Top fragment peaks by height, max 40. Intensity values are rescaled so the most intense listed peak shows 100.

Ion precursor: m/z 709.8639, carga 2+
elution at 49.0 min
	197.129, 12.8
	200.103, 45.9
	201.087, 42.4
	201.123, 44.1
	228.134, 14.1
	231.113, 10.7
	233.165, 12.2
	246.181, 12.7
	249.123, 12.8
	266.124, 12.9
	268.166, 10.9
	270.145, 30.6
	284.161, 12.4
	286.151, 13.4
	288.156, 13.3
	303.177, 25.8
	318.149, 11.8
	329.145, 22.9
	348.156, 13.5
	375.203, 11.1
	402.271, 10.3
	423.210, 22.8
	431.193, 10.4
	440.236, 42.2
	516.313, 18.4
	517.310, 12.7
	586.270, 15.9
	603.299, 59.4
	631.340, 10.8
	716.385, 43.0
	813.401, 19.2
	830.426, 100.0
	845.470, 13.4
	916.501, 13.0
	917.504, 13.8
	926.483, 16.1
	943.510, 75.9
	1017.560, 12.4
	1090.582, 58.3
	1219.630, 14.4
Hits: {"GAAEFLNLYHQR": "near certain"}
Modifications: none | Elemental formula: C64H95N19O18 | Protein: DM10 domain-containing protein (LMXM_27_0870, E9AYY9) | Protein positions: 658-669 | Measured neutral mass: 1417.713 Da | Order not shown by the fragments: G1-A3, Q11-R12
Fragment assignments:
b3: 200.103
AE internal: 201.087
LN internal: 228.134
HQ internal: 266.124
y2-NH3: 286.151
y2: 303.177
b4: 329.145
AEF internal: 348.156
FLN internal: 375.203
y3-NH3: 423.210
y3: 440.236
y4-NH3: 586.270
y4: 603.299
y5: 716.385
y6-NH3: 813.401
y6: 830.426
y7-NH3: 926.483
y7: 943.510
y8: 1090.582
y9: 1219.630
Looks chimeric with: TVSLTATIDNGVVK/2 at m/z 709.40, with b2 201.123, y2 246.181, b3 288.156, y4 402.271, y5 516.313, y6 631.340, y8 845.470, y10 1017.560

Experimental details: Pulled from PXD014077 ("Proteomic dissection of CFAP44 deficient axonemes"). The sample was taken from Leishmania mexicana MHOM/GT/2001/U1103. Conditions of this sample: strain: MHOM/GT/2001/U1103 Cas9 T7; material: flagellar skeletons (axonemes) of promastigotes; genotype: parental (Cas9 T7); extract: detergent- and salt-insoluble flagellar skeleton fraction. The proteins were cleaved with trypsin. Fragmentation by HCD; spectra measured on Q Exactive.